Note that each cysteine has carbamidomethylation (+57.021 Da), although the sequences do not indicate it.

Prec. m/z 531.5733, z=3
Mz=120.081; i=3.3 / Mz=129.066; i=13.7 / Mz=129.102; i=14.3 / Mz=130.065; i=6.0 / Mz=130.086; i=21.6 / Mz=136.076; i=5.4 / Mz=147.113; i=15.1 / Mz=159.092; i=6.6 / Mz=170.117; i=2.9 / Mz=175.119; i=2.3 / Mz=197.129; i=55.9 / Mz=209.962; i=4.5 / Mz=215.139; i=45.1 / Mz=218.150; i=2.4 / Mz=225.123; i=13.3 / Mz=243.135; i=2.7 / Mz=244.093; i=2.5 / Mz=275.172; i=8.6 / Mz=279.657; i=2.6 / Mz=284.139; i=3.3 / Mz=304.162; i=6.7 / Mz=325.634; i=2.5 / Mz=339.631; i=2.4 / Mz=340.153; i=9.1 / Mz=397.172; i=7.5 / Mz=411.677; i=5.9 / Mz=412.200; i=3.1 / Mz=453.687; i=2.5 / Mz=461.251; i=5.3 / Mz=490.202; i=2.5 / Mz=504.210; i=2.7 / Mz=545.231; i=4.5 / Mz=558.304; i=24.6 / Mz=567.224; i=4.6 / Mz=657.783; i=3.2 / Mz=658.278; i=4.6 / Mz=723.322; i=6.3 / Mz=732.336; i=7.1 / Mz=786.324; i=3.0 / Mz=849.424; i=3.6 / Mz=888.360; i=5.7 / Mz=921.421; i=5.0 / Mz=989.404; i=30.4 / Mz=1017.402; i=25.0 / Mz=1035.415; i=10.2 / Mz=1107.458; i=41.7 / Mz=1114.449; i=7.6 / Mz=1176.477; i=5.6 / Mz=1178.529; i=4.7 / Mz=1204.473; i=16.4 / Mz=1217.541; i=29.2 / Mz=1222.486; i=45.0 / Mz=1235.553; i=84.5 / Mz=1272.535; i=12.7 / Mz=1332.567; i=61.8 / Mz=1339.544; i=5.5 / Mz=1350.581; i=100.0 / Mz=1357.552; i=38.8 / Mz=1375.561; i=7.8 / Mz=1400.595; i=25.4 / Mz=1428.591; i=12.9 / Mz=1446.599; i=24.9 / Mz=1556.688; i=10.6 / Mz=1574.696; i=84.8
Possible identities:
1) EIDGAWVPEPWGAK and a calcium ion in place of two protons (+37.947 Da), position not fixed by the fragments, strong
From protein: ABC uptake transporter, substrate-binding protein (NVIE_024150, A0A060HND3)
Position in protein: 209-222
Peaks accounted for: 129.07 is internal GA, 129.10 is y1-H2O, 130.09 is y1-NH3, 147.11 is y1, 159.09 is immonium W, 197.13 is internal VP, 215.14 is a2, 218.15 is y2, 225.12 is b2-H2O, 243.14 is b2, 244.09 is internal DGA, 275.17 is y3, 279.66 is y5++, 284.14 is internal PW, 340.15 is b3-H2O, 397.17 is b4-H2O, 411.68 is y7++, 412.20 is internal PWGA, 461.25 is y4, 558.30 is y5, 732.34 is y13++, 921.42 is y8, 1017.40 is b9-H2O, 1035.42 is b9, 1114.45 is b10-H2O, 1178.53 is y10, 1217.54 is y11-H2O, 1235.55 is y11, 1332.57 is y12-H2O, 1350.58 is y12, 1357.55 is b12-H2O, 1375.56 is b12, 1428.59 is b13-H2O, 1446.60 is b13

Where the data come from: The sample under study is from Nitrososphaera viennensis EN76. The protease here was trypsin. Spectrometer: Q Exactive HF. The software merged each recognised isotope cluster into one peak at charge 1.